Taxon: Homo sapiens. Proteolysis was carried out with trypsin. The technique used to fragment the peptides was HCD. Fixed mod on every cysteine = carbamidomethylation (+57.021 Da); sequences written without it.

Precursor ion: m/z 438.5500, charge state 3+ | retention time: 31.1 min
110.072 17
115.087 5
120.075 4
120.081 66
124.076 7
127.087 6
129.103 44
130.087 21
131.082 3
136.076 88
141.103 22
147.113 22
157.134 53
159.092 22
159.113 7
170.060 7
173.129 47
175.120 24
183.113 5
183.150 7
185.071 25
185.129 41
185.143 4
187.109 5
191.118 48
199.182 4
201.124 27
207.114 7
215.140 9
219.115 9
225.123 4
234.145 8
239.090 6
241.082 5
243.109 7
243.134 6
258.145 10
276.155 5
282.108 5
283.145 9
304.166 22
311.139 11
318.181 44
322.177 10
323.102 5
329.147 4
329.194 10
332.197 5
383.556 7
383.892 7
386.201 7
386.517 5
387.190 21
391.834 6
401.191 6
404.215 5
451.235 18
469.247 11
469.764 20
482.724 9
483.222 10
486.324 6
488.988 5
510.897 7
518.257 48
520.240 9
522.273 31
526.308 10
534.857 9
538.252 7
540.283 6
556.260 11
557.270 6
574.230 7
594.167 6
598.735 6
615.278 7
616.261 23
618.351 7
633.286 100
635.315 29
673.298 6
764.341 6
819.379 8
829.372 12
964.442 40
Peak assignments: 147.113 [y1 +K] | 276.155 [y2 +E] | 404.215 [y3 +Q] | 518.257 [y4 +N] | 633.286 [y5 +D] | 819.379 [y7 +SV] | 185.129 [b2 +LA] | 332.197 [b3 +F] | 129.103 [y1-H2O] | 130.087 [y1-NH3] | 258.145 [y2-H2O] | 386.201 [y3-H2O] | 387.190 [y3-NH3] | 615.278 [y5-H2O] | 616.261 [y5-NH3] | 401.191 [y7-H2O^2] | 964.442 [y8-H2O] | 482.724 [y8-H2O^2] | 556.260 [y9-H2O^2] | 157.134 [a2] | 159.113 [int(SV-CO)] | 187.109 [int(SV)] | 191.118 [int(AF-CO)] | 219.115 [int(AF)] | 243.109 [int(NQ)] | 283.145 [int(FY-CO)] | 311.139 [int(FY)] | 329.147 [int(VDN)] | 120.081 [imm(F)] | 136.076 [imm(Y)] | 483.222 [y8-H2O^2 M+1]
Interpretation: LAFYSVDNQEK (0.90)
PTMs: none
Intensity explained: 55%
Bonds covered: 8 of 10
Protein match: E3 ubiquitin-protein ligase RNF135 (RNF135, Q8IUD6)
Order not fixed by the main ion series: L1-A2, S5-V6